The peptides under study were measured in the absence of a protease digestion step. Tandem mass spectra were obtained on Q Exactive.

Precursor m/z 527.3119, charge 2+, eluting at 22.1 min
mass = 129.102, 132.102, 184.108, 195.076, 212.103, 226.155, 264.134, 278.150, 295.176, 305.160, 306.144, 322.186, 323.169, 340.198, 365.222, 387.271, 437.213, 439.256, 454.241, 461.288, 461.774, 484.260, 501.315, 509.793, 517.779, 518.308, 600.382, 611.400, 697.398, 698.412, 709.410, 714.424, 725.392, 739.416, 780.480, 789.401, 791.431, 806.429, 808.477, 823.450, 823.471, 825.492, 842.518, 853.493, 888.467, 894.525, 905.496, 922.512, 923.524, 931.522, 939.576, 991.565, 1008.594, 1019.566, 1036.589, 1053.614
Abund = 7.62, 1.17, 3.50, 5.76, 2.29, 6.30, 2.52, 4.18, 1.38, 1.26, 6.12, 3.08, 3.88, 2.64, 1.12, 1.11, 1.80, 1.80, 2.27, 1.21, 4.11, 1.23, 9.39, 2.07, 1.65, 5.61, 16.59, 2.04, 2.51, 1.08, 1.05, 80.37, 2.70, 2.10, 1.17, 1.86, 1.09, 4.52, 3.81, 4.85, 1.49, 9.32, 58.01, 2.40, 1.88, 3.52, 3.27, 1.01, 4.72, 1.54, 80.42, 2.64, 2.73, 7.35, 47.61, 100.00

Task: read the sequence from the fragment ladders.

The precursor is at m/z 527.3119, its charge is 2+, and its neutral mass is 1052.609 Da.

Stepping through the y ions from the C-terminus, beginning from water plus a proton (19.018):
y1 132.102: +113.084 = L/I
y3 387.271: +255.169 = a mass that would fit R + V
y4 501.315: +114.044 = N
y5 600.382: +99.067 = V
y6 714.424: +114.042 = N
y7 842.518: +128.094 = K
y8 939.576: +97.058 = P
Step from the final y ion to the whole peptide (MH+): 114.04 = N

b series, read from the N-terminus, starting from a proton (1.007):
b2 212.103: +211.096 = a mass that would fit N + P
b3 340.198: +128.095 = K
b4 454.241: +114.043 = N
b? 823.450: +369.209 = a gap (residues unknown)
b? 922.512: +99.062 = V
MH+ less water exceeds the last b ion by 113.09, corresponding to L/I

The complement of y 387.271 lies 156.10 from b 823.450: R

The peptide comes out as NPKNVNRVL, calculated mass 1052.609 Da. The steps do not tell L from I, so the letters chosen there are not shown by the ladders.

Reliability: 99%
Annotation:
  132.102 y(1)
  184.108 a(2)
  195.076 b(2)-NH3
  212.103 b(2)
  226.155 internal PK
  322.186 b(3)-H2O
  323.169 b(3)-NH3
  340.198 b(3)
  387.271 y(3)
  437.213 b(4)-NH3
  454.241 b(4)
  484.260 internal NVNR
  501.315 y(4)
  518.308 p-H2O 2+
  600.382 y(5)
  697.398 y(6)-NH3
  709.410 internal PKNVNR
  714.424 y(6)
  806.429 b(7)-NH3
  823.450 b(7)
  825.492 y(7)-NH3
  842.518 y(7)
  894.525 a(8)
  905.496 b(8)-NH3
  922.512 b(8)
  939.576 y(8)
  1053.614 p